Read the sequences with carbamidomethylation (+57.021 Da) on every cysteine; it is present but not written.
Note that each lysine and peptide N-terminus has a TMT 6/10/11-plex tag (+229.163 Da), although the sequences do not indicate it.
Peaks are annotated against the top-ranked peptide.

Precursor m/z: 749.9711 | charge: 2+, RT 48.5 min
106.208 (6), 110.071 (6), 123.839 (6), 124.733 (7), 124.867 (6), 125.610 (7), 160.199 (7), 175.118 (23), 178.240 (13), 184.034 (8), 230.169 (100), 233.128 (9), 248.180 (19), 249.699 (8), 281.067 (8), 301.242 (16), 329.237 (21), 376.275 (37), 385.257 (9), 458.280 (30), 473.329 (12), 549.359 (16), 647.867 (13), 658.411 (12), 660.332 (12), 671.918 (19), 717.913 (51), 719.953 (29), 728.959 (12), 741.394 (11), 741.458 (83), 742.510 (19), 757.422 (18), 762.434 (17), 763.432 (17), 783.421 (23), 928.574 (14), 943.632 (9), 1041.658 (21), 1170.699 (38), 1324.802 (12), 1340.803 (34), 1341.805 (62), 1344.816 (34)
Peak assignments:
y1: 175.118
y3: 385.257
y4: 742.510
y6: 928.574
y7: 1041.658
y8: 1170.699
b1: 329.237
b2: 458.280
b5: 757.422
a1: 301.242
p-17^2: 741.458
cleaved tag: 230.169
Potential peptides:
1) VELGEKPLR | 99%
Modified residues: only the fixed ones | Protein match: Extended synaptotagmin 1 (ESYT1, A0ABI7ZPZ3) | Organism: Felis catus | Observed mass: 1497.928 Da | Residues the ladder does not order: G4-E5, P7-L8

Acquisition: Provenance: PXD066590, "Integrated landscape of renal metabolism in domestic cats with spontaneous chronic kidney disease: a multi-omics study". Material from Felis catus was analysed. Recorded for this sample: material: kidney cortex. Digestion was done with trypsin. The mass spectrometer used for acquisition was Orbitrap Fusion Lumos.